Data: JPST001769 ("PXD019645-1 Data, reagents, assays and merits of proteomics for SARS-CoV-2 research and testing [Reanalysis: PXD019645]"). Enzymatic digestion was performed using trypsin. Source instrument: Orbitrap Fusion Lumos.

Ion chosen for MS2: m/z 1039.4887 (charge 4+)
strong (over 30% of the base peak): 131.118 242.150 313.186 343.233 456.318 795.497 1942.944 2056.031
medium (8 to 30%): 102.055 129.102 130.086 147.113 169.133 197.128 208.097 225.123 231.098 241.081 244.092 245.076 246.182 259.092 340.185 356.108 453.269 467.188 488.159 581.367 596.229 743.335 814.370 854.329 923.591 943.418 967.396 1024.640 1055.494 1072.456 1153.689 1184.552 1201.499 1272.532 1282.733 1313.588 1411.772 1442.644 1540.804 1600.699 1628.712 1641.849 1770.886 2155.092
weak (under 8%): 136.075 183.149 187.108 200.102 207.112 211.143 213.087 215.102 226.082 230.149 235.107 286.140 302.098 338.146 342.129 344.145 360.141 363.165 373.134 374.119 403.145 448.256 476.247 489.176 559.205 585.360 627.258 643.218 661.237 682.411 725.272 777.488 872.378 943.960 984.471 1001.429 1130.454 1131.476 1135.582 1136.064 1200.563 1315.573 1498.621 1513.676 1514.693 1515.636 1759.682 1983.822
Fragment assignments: {"147.113": "y(1)", "246.182": "y(2)", "343.233": "y(3)", "456.318": "y(4)", "585.360": "y(5)", "795.497": "y(7)", "923.591": "y(8)", "1024.640": "y(9)", "1153.689": "y(10)", "1282.733": "y(11)", "1411.772": "y(12)", "1540.804": "y(13)", "1641.849": "y(14)", "1770.886": "y(15)", "1942.944": "y(17)", "2056.031": "y(18)", "2155.092": "y(19)", "1135.582": "y(20)^2+", "242.150": "b(2)", "313.186": "b(3)", "476.247": "b(4)", "984.471": "b(8)", "1184.552": "b(10)", "1313.588": "b(11)", "1442.644": "b(12)", "1513.676": "b(13)", "814.370": "b(14)^2+", "943.418": "b(16)^2+", "129.102": "y(1)-H2O", "130.086": "y(1)-NH3", "777.488": "y(7)-H2O", "225.123": "b(2)-NH3", "1983.822": "b(17)-NH3", "448.256": "a(4)", "169.133": "PV-CO internal", "183.149": "PI-CO internal", "187.108": "DV-CO internal", "197.128": "PV internal", "200.102": "QA internal", "207.112": "AY-CO internal", "211.143": "PI internal", "213.087": "ET-H2O internal", "215.102": "DV internal", "226.082": "NE-H2O internal", "230.149": "TK internal", "231.098": "ET internal", "235.107": "AY internal", "241.081": "EE-H2O internal", "244.092": "NE internal", "245.076": "ED internal", "259.092": "EE internal", "286.140": "LGD internal", "302.098": "GDE internal", "338.146": "EHA internal", "340.185": "PIE internal", "342.129": "ETE-H2O internal", "344.145": "EDV internal", "356.108": "EED-H2O internal", "360.141": "ETE internal", "363.165": "QAY internal", "373.134": "NEE internal", "374.119": "EED internal", "403.145": "GDET internal", "453.269": "PIEL internal", "467.188": "EEHA internal", "488.159": "NEED internal", "102.055": "imm E", "136.075": "imm Y"}
Top candidate: LQAYLEEHAEEEANEEDVLGDETEEEETKPIELPVK (99%)
PTMs: none; Molecular formula: C178H276N42O72; Monoisotopic mass: 4153.9227 Da; Share of listed intensity explained: 79%; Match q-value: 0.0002; Precursor neutral mass: 4153.926 Da